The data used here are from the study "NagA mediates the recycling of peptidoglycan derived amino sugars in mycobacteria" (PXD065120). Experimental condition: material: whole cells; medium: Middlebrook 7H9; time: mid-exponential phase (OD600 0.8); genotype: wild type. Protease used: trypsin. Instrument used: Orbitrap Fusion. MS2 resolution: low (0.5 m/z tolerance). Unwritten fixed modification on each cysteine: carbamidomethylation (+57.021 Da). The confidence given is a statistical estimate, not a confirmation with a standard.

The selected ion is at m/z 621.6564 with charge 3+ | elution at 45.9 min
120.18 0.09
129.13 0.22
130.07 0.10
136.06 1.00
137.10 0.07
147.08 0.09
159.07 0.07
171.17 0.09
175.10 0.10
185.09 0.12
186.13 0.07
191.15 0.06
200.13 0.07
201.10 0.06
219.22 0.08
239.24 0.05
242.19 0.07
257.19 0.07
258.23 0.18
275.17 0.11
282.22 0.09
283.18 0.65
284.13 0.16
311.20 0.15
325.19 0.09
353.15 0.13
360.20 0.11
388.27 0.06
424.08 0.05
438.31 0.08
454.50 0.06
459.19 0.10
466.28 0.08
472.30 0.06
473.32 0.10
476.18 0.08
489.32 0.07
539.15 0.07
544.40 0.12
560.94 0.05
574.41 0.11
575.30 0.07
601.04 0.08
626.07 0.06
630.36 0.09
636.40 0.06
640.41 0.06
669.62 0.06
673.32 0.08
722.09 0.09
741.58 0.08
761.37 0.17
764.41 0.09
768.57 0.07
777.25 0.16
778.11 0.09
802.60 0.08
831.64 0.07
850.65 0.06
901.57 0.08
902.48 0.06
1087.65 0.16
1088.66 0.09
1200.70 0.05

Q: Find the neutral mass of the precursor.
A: 1861.947 Da; that is (m/z − 1.00728) times 3.

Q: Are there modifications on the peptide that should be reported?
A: Negative.

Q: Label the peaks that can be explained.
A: 147.08: y1 +K, 275.17: y2 +Q, 388.27: y3 +L, 489.32: y4 +T, 636.40: y5 +F, 764.41: y6 +Q, 901.57: y7 +H, 1087.65: y9 +SV, 544.40: y9 2+, 1200.70: y10 +I, 601.04: y10 2+, 669.62: y11 2+ +H, 741.58: y13 2+ +SG, 777.25: y14 2+ +A, 311.20: b2 +YF, 459.19: b12 3+, 129.13: y1-H2O, 257.19: y2-H2O, 258.23: y2-NH3, 472.30: y4-NH3, 283.18: a2, 120.18: Imm-F, 136.06: Imm-Y, 1088.66: y9 isotope

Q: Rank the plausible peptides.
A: YFASGHISVHQFTLQK
Est. probability: 99%

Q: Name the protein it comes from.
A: Cyclopropane-fatty-acyl-phospholipid synthase 1 (MSMEG_1350, A0QS49), residues 271 to 286.

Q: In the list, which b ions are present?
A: b2 and b12.

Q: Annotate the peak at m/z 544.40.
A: Ion y9 2+ is the peak at m/z 544.40: the last 9 residues (SVHQFTLQK), charge 2+.